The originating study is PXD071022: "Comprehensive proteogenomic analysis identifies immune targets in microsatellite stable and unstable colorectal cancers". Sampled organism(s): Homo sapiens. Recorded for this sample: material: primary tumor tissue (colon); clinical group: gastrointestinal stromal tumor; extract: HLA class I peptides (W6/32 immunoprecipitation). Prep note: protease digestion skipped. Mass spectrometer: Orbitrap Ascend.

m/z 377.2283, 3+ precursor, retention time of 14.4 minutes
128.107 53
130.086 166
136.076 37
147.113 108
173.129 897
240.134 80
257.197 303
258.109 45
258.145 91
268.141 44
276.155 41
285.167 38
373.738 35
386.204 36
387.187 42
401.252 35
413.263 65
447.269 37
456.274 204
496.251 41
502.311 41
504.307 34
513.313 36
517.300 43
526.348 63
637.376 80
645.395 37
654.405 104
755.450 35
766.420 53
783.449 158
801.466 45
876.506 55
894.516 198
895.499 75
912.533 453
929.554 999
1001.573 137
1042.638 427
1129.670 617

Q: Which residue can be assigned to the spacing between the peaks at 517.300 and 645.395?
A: Between the peaks lies a gap of 128.095, matching lysine (K), for which the residue mass is 128.095.

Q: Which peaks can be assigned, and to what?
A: 147.113 (y1 +K); 276.155 (y2 +E); 517.300 (y4 +LQ); 645.395 (y5 +K); 401.252 (y6(2+) +R); 929.554 (y7 +Q); 1042.638 (y8 +I); 130.086 (y1-NH3); 258.145 (y2-H2O); 386.204 (y3-H2O); 387.187 (y3-NH3); 912.533 (y7-NH3); 456.274 (y7-H2O(2+)); 513.313 (y8-NH3(2+)); 173.129 (a2); 1129.670 (precursor); 258.109 (int(QE)); 285.167 (int(QR)); 413.263 (int(QRK)); 526.348 (int(IQRK))

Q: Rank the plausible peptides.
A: SIQRKLQEK [0.99]

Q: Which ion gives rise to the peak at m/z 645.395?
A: The ion y5 accounts for m/z 645.395: the last 5 residues (KLQEK), charge 1+.

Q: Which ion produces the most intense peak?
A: The peak at m/z 929.554 comes from y7, that is, the last 7 residues (QRKLQEK), charge 1+.

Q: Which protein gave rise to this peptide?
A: Protein FAM13A (FAM13A, O94988), residues 775 to 783.